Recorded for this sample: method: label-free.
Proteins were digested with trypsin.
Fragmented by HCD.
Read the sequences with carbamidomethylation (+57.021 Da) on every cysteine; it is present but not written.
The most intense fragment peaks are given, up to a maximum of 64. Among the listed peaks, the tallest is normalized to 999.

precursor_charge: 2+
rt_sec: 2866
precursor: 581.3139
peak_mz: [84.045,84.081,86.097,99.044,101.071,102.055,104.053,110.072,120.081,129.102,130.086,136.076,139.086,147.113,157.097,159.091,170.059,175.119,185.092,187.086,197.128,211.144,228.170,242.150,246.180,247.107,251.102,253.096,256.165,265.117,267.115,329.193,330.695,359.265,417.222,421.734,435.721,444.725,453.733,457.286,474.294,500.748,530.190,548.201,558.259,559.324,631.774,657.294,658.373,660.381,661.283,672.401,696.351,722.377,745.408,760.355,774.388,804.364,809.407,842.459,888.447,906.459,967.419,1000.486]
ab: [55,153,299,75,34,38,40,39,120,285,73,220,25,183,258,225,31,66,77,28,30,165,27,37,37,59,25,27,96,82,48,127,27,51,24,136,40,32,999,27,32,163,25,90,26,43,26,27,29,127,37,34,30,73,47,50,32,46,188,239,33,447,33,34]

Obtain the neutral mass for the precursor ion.
1160.613 Da, where the mass equals 2 times (m/z − 1.00728).

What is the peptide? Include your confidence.
#1 VGVPSTM[Oxidation]DLVK (0.99)

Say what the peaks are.
147.113 (y1 +K), 246.180 (y2 +V), 359.265 (y3 +L), 474.294 (y4 +D), 722.377 (y6 +TM[Oxidation]), 809.407 (y7 +S), 906.459 (y8 +P), 453.733 (y8 2+), 157.097 (b2 +VG), 256.165 (b3 +V), 130.086 (y1-NH3), 658.373 (y6-CH4SO), 745.408 (y7-CH4SO), 842.459 (y8-CH4SO), 888.447 (y8-H2O), 421.734 (y8-CH4SO 2+), 444.725 (y8-H2O 2+), 139.086 (b2-H2O), 129.102 (a2), 228.170 (a3), 185.092 (internal PS), 197.128 (internal VP), 548.201 (internal PSTM[Oxidation]D), 661.283 (internal PSTM[Oxidation]DL), 84.081 (imm(K-NH3)), 86.097 (imm(L/I)), 104.053 (imm(M))